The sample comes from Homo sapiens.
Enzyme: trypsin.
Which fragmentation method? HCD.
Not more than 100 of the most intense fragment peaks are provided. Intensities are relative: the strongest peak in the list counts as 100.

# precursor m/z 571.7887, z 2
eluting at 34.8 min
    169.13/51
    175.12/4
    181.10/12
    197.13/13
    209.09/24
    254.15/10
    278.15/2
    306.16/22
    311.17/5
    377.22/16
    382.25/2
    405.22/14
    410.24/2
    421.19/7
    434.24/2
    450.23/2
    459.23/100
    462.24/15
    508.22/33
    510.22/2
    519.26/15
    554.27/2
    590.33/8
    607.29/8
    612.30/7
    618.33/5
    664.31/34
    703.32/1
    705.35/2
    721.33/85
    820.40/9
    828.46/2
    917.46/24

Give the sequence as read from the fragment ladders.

Precursor m/z 571.7887, charge 2+, neutral mass 1141.563 Da.

y ladder, read from the C-terminal end, beginning with water plus a proton (19.018):
y1 175.12: +156.10 = R
y2 306.16: +131.04 = M
y3 421.19: +115.03 = D
y4 508.22: +87.03 = S
y5 607.29: +99.07 = V
y6 664.31: +57.02 = G
y7 721.33: +57.02 = G
y8 820.40: +99.07 = V
y9 917.46: +97.06 = P
Spacing between the final y ion and MH+: 225.11 = possibly P + Q (order not shown)

The steps fix {225.11}PVGGVSDMR, where a mass stands for residues that they leave open.

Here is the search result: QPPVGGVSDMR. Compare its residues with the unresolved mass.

225.11 = QP (calculated 225.111)
The whole peptide comes to 1141.555 Da, against 1141.563 measured.

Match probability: 0.99
Explained peaks: 175.12: y1, 306.16: y2, 421.19: y3, 508.22: y4, 607.29: y5, 664.31: y6, 721.33: y7, 820.40: y8, 917.46: y9, 459.23: y9++, 703.32: y7-H2O, 450.23: y9-H2O++, 209.09: b2-NH3, 405.22: b4-NH3, 462.24: b5-NH3, 519.26: b6-NH3, 618.33: b7-NH3, 705.35: b8-NH3, 169.13: internal PV-CO, 197.13: internal PV, 254.15: internal PVG, 311.17: internal PVGG, 410.24: internal PVGGV